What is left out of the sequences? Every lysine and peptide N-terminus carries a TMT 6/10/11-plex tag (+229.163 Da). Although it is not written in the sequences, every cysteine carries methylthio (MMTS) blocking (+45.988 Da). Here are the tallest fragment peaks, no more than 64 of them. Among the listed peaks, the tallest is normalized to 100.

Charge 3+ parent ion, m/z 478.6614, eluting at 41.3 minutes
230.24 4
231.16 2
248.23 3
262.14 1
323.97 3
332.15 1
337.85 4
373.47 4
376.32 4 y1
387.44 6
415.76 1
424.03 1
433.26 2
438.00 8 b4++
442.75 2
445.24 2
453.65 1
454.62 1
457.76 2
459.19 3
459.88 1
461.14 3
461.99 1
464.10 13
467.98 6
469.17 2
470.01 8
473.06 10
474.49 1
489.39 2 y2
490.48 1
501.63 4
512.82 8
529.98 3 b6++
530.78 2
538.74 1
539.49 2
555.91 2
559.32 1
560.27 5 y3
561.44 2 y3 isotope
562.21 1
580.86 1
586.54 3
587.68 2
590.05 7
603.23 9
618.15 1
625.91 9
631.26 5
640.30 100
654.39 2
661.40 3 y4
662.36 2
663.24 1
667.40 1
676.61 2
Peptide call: SKVTAIK
Reliability: almost certain
Alternatives: n/a
Bond coverage: 4 of 6
Protein match: BET1 homolog (BET1, O15155)
Species: Homo sapiens
Precursor neutral mass: 1432.962 Da

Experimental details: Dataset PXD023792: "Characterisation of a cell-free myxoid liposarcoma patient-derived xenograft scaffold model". Taxonomy: Homo sapiens. The study builds a cell-free 3D model of myxoid liposarcoma by decellularising patient-derived xenograft tumours grown in nude mice. Mass spectrometry characterised the protein composition of the scaffolds (four replicates), which were then repopulated with sarcoma cells with or without FUS::DDIT3 expression and studied by RNA sequencing. Experimental condition: material: decellularised tumour scaffold; clinical group: myxoid liposarcoma. Protease used: trypsin. Tandem mass spectra were obtained on Orbitrap Fusion by means of CID fragmentation. Low-resolution MS/MS; allow 0.5 m/z on fragment masses.